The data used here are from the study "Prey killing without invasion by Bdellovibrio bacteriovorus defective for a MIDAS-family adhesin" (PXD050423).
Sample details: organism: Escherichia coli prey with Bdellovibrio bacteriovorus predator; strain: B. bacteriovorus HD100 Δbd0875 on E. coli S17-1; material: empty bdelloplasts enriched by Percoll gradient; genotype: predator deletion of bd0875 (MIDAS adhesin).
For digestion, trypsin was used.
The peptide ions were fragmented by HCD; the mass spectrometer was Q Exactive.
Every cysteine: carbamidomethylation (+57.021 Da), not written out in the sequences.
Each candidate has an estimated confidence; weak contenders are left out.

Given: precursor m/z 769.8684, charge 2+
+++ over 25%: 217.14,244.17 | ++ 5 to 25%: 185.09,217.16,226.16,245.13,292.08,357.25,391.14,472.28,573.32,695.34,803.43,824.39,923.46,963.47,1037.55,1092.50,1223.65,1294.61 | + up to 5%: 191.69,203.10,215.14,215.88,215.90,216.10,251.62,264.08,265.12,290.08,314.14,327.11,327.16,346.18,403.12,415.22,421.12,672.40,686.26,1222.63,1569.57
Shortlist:
1) MITTECMVTDLPK (99%)
Modified residues: only the fixed ones; Calculated monoisotopic mass: 1537.7190 Da; Mass error: +2.1 ppm; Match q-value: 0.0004; Observed mass: 1537.722 Da; Specificity: one end was not made by the enzyme
Ion assignments:
m/z 185.09: internal TT-H2O
m/z 203.10: internal TT
m/z 215.14: internal IT
m/z 217.14: a2+
m/z 226.16: y2-H2O+
m/z 244.17: y2+
m/z 245.13: b2+
m/z 264.08: internal CM-CO
m/z 290.08: internal EC
m/z 292.08: internal CM
m/z 346.18: b3+
m/z 357.25: y3+
m/z 391.14: internal CMV
m/z 421.12: internal ECM
m/z 472.28: y4+
m/z 573.32: y5+
m/z 672.40: y6+
m/z 695.34: y12-H2O++
m/z 803.43: y7+
m/z 963.47: y8+
m/z 1092.50: y9+
m/z 1294.61: y11+